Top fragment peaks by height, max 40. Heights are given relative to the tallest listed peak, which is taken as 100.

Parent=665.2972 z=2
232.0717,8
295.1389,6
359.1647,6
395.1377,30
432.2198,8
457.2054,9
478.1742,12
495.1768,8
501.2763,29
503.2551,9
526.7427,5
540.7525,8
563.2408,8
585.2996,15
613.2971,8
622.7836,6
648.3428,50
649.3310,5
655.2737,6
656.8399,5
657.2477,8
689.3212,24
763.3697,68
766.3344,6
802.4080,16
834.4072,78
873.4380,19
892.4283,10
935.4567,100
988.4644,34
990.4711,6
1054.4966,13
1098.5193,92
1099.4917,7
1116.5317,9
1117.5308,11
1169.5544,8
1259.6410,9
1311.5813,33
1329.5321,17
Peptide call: C[Carbamidomethyl]AYTADFGATPR (prob. 99%)
Modified residues: carbamidomethylation on C1; Monoisotopic mass: 1328.5819 Da; Precursor error: -1.6 ppm; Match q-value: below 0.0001; Order not fixed by the main ion series: G8-R12
Fragment assignments:
- 935.4567: y9
- 1098.5193: y10
- 834.4072: y8
- 763.3697: y7
- 648.3428: y6
- 395.1377: b3
- 501.2763: y5
- 478.1742: b4-18
- 540.7525: y10-18^2
- 232.0717: b2
- 1169.5544: y11
Apparently also in the isolation window: NVQDAIADAEQR/2 at m/z 665.32, with y3 432.2198, b4 457.2054, y4 503.2551, y6 689.3212, y7 802.4080, y8 873.4380, y9 988.4644, y10 1116.5317

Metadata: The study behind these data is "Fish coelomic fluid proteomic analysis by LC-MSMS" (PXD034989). The protein sample was treated with trypsin for digestion. MS instrument: timsTOF Pro.